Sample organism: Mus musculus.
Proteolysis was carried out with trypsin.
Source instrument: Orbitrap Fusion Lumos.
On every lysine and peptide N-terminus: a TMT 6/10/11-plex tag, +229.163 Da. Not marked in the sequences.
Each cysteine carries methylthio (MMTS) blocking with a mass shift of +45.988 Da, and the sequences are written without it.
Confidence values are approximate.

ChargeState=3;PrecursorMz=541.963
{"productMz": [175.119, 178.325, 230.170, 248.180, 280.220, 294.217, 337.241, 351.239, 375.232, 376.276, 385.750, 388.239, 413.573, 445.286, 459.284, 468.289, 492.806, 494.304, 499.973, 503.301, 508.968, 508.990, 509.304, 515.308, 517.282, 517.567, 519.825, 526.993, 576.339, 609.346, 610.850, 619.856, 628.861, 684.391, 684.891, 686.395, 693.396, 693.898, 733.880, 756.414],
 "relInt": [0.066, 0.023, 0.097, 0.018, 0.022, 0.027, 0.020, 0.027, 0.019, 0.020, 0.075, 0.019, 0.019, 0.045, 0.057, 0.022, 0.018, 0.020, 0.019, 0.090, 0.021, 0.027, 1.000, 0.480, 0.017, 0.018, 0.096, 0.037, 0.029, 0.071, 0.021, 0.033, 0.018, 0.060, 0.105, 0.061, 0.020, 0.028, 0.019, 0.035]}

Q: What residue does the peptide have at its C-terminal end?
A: Arginine, written R.

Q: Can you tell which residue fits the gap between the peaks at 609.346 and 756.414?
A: The two peaks differ by 147.068; this matches phenylalanine (F), residue mass 147.068.

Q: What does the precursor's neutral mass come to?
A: The calculation (m/z − 1.00728) × 3 returns 1622.867 Da.

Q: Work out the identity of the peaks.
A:
y1+ +R	175.119
y3+ +SL	375.232
y5+ +PH	609.346
y6+ +F	756.414
b1++ +K	294.217
b2++ +N	351.239
b3-H3PO4++	385.750
b4-H3PO4++	459.284
b6-H3PO4++	576.339
b7-H3PO4++	619.856
prec-H3PO4+++	509.304
tag ion	230.170

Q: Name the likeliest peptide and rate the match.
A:
1. KNS(+79.97)FPHSLR (prob. 99%)

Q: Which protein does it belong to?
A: Zinc finger protein 106 (Znf106, O88466), residues 166 to 174 (shared; other genes: 1).

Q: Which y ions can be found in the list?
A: y1, y3, y5 and y6.

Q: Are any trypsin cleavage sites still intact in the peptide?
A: 1 missed: after K1.

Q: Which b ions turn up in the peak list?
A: b1 and b2.